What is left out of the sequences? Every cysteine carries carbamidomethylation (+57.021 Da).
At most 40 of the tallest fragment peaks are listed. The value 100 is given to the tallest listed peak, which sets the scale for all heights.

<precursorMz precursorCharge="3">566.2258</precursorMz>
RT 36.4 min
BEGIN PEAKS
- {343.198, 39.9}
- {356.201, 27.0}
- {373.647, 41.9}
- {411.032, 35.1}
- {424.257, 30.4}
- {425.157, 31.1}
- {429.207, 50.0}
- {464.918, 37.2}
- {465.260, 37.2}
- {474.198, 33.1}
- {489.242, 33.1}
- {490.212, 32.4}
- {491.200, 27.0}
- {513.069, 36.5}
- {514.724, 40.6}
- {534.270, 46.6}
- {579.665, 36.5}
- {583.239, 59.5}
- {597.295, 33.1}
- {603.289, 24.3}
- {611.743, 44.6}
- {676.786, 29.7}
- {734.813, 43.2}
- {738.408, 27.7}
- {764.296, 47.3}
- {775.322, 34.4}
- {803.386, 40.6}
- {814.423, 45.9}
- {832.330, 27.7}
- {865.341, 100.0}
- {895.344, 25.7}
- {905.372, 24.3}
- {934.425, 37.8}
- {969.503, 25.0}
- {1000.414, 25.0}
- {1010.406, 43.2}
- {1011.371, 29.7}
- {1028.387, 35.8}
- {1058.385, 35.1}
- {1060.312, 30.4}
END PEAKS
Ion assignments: 865.341 y8+, 583.239 y10++, 764.296 y7+, 611.743 y11++, 1010.406 y9-H2O+, 373.647 y7-H2O++, 489.242 y5+, 1011.371 y9-NH3+, 832.330 b7+, 356.201 y4-H2O+
Peptide call: DDPFGHYTCDDAGAR
Estimated probability: 0.90
Also possible: none in contention
Modified residues: only the fixed ones
Formula: C70H97N21O27S
Calculated mass: 1695.6583 Da
Precursor error: -1.6 ppm
Share of listed intensity explained: 31%
Observed mass: 1695.656 Da
Order taken from the database: D1-F4, H6-Y7, C9-D10, D11-R15

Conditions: Proteolytic enzyme: trypsin. Source instrument: timsTOF Pro.